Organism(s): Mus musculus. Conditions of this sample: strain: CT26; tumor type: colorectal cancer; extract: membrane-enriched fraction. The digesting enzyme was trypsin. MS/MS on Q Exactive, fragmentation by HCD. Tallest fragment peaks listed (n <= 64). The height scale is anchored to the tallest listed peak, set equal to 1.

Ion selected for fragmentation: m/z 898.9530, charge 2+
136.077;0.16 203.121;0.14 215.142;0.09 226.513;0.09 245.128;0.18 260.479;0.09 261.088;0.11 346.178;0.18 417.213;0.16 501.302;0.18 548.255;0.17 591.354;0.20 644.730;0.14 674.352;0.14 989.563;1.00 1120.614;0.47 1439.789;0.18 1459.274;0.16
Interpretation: MEPFTAMPLSTPFSLK - 90%
PTMs: none
Formula: C83H129N17O23S2
Calculated monoisotopic mass: 1795.8889 Da
Share of listed intensity explained: 69%
Backbone bonds with an ion: 5 of 15
Neutral mass: 1795.891 Da
Peaks accounted for:
136.077;0.16 [unassigned] 203.121;0.14 [unassigned] 215.142;0.09 [unassigned] 226.513;0.09 [unassigned] 245.128;0.18 [internal-PF] 260.479;0.09 [unassigned] 261.088;0.11 [b2] 346.178;0.18 [internal-PFT] 417.213;0.16 [internal-PFTA] 501.302;0.18 [unassigned] 548.255;0.17 [internal-PFTAM] 591.354;0.20 [y5] 644.730;0.14 [unassigned] 674.352;0.14 [unassigned] 989.563;1.00 [y9] 1120.614;0.47 [y10] 1439.789;0.18 [y13] 1459.274;0.16 [unassigned]